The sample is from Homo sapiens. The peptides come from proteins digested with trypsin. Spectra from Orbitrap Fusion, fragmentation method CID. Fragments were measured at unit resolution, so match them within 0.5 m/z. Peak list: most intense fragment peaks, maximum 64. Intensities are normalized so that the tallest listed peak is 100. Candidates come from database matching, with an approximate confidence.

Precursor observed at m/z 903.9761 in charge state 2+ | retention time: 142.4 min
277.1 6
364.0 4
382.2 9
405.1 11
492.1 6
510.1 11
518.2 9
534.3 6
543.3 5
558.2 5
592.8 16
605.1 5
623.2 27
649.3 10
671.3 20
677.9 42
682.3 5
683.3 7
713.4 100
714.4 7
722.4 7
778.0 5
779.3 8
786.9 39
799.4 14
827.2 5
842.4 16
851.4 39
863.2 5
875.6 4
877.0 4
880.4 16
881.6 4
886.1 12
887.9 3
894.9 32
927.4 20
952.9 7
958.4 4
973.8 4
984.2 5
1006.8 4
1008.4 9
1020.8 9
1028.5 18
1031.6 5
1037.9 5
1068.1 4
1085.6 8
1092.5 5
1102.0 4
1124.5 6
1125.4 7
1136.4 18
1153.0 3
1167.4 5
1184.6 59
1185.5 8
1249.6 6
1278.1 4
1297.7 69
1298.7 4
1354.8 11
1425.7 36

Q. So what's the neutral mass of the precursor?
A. Multiplying (m/z − 1.00728) by 2 gives a neutral mass of 1805.938 Da.

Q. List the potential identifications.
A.
1) (+229.16)-AQELQQTGVLGAFES | 99%

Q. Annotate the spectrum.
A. 364.0 [y3-H2O+]; 382.2 [y3+]; 492.1 [y5-H2O+]; 510.1 [y5+]; 558.2 [b3+]; 623.2 [y6+]; 671.3 [b4+]; 722.4 [y7+]; 779.3 [y8+]; 799.4 [b5+]; 880.4 [y9+]; 894.9 [parent-H2O++]; 927.4 [b6+]; 1008.4 [y10+]; 1028.5 [b7+]; 1085.6 [b8+]; 1136.4 [y11+]; 1184.6 [b9+]; 1185.5 [b9+ M+1]; 1249.6 [y12+]; 1297.7 [b10+]; 1298.7 [b10+ M+1]; 1354.8 [b11+]; 1425.7 [b12+]

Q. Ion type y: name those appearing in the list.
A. y3, y5, y6, y7, y8, y9, y10, y11 and y12.

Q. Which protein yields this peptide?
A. Laminin subunit beta-2 (LAMB2, P55268), residues 1215 to 1229.

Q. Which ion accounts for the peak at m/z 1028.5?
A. The ion b7+ accounts for m/z 1028.5: the first 7 residues (AQELQQT), charge 1+.

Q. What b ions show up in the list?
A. b3, b4, b5, b6, b7, b8, b9, b10, b11 and b12.